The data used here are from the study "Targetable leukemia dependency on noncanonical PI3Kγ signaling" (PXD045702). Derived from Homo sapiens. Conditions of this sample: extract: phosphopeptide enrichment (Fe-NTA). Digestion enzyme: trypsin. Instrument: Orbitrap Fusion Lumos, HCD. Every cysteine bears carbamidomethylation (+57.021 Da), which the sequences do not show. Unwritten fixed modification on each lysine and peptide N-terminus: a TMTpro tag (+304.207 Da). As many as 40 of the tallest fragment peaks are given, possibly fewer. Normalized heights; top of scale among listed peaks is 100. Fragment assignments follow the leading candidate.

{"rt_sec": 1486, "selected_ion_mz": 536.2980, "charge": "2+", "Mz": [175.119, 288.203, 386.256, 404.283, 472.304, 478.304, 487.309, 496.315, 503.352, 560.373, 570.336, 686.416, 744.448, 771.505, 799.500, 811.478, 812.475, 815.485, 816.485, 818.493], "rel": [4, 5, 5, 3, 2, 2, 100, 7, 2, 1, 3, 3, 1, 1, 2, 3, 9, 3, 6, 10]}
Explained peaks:
- 175.119: y_1
- 288.203: y_2
- 404.283: b_1
- 503.352: b_2
- 560.373: b_3
- 570.336: y_6-H3PO4
- 686.416: b_5-H3PO4
- 799.500: b_6-H3PO4
- 487.309: precursor-H3PO4^2
Peptide call: VVGGS(ph)LR
Assignment confidence: high
Other candidates: none close
Elemental formula: C37[13C]7H80N11[15N]2O15P | Precursor mass error: +0.4 ppm | Protein match: Tyrosine-protein phosphatase non-receptor type 1 (PTPN1, P18031) | Taxon: Homo sapiens | Measured neutral mass: 1070.581 Da